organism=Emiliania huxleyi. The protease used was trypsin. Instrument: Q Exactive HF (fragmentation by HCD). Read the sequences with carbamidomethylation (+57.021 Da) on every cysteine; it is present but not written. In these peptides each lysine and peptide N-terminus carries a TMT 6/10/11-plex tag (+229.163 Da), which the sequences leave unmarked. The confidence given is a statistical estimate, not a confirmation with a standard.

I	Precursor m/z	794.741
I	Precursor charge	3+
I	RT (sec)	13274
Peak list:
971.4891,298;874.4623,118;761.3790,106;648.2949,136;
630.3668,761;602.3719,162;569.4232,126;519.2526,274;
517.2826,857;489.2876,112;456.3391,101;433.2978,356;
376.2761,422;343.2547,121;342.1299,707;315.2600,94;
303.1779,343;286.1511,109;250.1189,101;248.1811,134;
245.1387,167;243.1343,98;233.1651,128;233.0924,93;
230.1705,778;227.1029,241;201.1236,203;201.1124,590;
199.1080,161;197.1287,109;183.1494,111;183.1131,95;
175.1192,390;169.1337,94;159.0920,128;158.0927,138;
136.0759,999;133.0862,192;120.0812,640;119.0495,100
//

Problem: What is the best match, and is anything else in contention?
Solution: TGEIPEDINYFLLESEQR (confidence 99%)

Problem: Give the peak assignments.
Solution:
120.0812 imm(F)
136.0759 imm(Y)
158.0927 y1-17
175.1192 y1
199.1080 int PE-28
227.1029 int PE
230.1705 whole tag
243.1343 int EI
286.1511 y2-17
303.1779 y2
342.1299 int PED
489.2876 a3
517.2826 b3
519.2526 y4
602.3719 a4
630.3668 b4
648.2949 y5
761.3790 y6
874.4623 y7
971.4891 b7

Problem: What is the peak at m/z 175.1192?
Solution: The signal at m/z 175.1192 is annotated y1: the last residue (R), charge 1+.